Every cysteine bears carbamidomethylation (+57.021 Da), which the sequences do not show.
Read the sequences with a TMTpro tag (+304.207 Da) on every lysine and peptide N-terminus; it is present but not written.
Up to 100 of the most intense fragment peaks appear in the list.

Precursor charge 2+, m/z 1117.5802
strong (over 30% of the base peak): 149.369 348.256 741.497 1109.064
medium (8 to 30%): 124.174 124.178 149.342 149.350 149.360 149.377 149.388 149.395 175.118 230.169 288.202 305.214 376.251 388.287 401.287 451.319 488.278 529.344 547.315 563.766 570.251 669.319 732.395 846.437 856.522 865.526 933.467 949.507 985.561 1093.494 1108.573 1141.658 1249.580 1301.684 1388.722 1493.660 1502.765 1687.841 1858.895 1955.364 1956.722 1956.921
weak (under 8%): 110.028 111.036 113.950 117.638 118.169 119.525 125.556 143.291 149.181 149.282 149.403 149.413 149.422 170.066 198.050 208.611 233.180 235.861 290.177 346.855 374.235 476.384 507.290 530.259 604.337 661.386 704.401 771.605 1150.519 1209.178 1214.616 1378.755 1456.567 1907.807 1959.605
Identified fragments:
- y1, 175.118
- y2, 288.202
- tag ion, 305.214
- a1, 348.256
- b1, 376.251
- y3, 401.287
- y4, 529.344
- b3, 547.315
- b4, 604.337
- a5, 704.401
- b5, 732.395
- y6, 741.497
- b6, 846.437
- y7, 856.522
- b7, 933.467
- y8, 985.561
- b8, 1093.494
- parent-18^2, 1108.573
- parent-17^2, 1109.064
- y10, 1141.658
- b9, 1150.519
- b10, 1249.580
- y11, 1301.684
- y12, 1388.722
- b12, 1493.660
- y13, 1502.765
- y15, 1687.841
- y17, 1858.895
Peptide call: AGNGQNSCGVEDVLQLLR
Estimated probability: 99%
Monoisotopic mass: 2233.1446 Da
Precursor error: +0.6 ppm
Share of listed intensity explained: 51%
Protein: E3 ubiquitin-protein ligase HECTD1 (HECTD1, Q9ULT8)
Protein's organism: Homo sapiens
Order not fixed by the main ion series: G2-N3, V13-L14

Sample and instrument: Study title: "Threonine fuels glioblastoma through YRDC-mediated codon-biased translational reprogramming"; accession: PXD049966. Organism(s): Homo sapiens. Experimental condition: strain: GSC456; material: glioblastoma stem cells; health: glioblastoma; fraction: 04. Cleaved with trypsin. For these measurements the instrument was Orbitrap Fusion Lumos and fragmentation was done by HCD.